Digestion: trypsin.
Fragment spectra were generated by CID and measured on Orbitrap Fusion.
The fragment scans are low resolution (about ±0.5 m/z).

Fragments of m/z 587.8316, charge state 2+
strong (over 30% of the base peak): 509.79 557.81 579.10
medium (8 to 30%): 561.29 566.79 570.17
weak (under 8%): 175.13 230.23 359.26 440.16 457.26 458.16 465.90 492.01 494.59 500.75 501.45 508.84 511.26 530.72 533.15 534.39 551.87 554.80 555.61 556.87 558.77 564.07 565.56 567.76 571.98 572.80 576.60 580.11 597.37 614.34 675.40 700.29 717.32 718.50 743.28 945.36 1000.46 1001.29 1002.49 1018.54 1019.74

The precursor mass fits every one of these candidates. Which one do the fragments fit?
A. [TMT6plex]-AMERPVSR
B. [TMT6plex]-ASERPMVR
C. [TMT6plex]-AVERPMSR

Option A. Matched b and y ions per candidate: 10 for A, 3 for B and 4 for C.

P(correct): 0.98
Fragment assignments: 175.13 [y1] | 457.26 [b6++] | 458.16 [y4] | 500.75 [b7++] | 561.29 [b3] | 579.10 [precursor-H2O++] | 614.34 [y5] | 717.32 [b4] | 718.50 [b4 isotope] | 1000.46 [b7] | 1001.29 [b7 isotope]